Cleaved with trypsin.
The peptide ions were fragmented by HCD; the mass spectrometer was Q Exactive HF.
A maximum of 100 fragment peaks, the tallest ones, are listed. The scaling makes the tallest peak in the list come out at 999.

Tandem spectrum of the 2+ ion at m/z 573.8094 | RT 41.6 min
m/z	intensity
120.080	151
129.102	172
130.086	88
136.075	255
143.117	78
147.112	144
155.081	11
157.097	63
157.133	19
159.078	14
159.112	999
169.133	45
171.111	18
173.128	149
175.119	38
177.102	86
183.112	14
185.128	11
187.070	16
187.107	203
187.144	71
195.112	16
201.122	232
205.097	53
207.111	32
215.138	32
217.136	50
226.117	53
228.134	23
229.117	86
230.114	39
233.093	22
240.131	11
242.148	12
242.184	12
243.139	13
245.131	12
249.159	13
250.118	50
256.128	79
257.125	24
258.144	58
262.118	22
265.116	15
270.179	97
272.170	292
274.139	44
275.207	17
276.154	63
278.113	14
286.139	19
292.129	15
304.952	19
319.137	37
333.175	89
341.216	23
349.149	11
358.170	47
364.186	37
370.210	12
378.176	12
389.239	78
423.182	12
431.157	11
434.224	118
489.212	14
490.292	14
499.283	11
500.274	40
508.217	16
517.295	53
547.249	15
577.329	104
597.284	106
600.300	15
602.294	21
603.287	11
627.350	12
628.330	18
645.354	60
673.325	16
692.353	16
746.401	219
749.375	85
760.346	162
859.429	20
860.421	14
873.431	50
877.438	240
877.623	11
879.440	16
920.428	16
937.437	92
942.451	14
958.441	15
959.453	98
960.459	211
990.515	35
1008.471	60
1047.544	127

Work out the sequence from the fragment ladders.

The 2+ precursor ion, m/z 573.8094, has neutral mass 1145.604 Da.

Start at 19.018 (water plus a proton) and follow the y series from the C-terminus:
y1 147.112: +128.094 = K
y2 276.154: +129.042 = E
y3 389.239: +113.085 = L/I
y4 517.295: +128.056 = Q
y5 645.354: +128.059 = Q
y6 746.401: +101.047 = T
y7 877.438: +131.037 = M
y8 990.515: +113.077 = L/I
y9 1047.544: +57.029 = G
Intact peptide (MH+) less the final y ion: 99.07 = V

b series, reading in from the N-terminus, initial value a proton (1.007):
b 157.097: +156.090 = a gap that fits R, or G + V (order open)
b 270.179: +113.082 = L/I

Match: VGIMTQQLEK, calculated mass 1145.611 Da. The ladders do not distinguish L from I.

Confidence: 99%
Peak assignments:
m/z 129.102: a2
m/z 130.086: y1-17
m/z 147.112: y1
m/z 157.097: b2
m/z 242.184: a3
m/z 258.144: y2-18
m/z 270.179: b3
m/z 276.154: y2
m/z 358.170: internal TQQ
m/z 389.239: y3
m/z 489.212: internal MTQQ
m/z 499.283: y4-18
m/z 500.274: y4-17
m/z 517.295: y4
m/z 628.330: y5-17
m/z 645.354: y5
m/z 746.401: y6
m/z 859.429: y7-18
m/z 860.421: y7-17
m/z 877.438: y7
m/z 990.515: y8
m/z 1047.544: y9
Probable co-eluting peptide: SVSLYYTGEK [z=2] - b2 187.107, b3 274.139, y3 333.175, y4 434.224, y5 597.284, y6 760.346, y7 873.431, y8 960.459